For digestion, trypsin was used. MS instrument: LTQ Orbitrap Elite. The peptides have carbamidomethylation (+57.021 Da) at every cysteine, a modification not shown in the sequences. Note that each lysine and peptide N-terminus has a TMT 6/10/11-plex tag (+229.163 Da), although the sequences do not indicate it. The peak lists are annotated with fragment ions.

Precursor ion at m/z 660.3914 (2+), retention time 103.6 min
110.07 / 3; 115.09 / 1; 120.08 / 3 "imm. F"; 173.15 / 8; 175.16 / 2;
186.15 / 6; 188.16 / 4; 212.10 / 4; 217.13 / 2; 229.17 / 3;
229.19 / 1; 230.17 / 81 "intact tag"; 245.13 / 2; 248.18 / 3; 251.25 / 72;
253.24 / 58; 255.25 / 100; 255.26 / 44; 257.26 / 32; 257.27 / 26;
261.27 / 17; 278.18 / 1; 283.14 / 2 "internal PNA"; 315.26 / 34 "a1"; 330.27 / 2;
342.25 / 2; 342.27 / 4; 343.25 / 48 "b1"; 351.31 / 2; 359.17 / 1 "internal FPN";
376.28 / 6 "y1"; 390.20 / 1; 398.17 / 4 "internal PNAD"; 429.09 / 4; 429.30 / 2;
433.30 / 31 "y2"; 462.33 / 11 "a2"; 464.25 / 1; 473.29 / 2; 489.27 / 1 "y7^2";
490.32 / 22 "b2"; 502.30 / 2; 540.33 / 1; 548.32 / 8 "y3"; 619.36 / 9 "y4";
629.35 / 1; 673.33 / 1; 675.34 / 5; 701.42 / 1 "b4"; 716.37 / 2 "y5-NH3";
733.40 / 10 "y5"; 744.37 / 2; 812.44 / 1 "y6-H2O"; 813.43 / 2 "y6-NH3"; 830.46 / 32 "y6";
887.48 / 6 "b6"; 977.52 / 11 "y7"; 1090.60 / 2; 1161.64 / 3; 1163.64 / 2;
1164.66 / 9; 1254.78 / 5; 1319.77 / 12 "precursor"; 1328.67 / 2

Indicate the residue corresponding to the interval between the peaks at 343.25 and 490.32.
A difference of 147.07 is observed; it matches phenylalanine (F), residue mass 147.07.

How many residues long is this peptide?
Residues: 8.

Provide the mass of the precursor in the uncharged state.
1318.768 Da, where the mass equals 2 times (m/z − 1.00728).

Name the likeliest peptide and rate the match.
{"LFPNADGK": "very high"}

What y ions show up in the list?
y1, y2, y3, y4, y5, y6 and y7.

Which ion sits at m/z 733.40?
The annotation at m/z 733.40 is y5, which stands for the last 5 residues (NADGK), charge 1+.

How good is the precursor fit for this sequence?
Against the calculated m/z of 660.3898, the error is +2.4 ppm.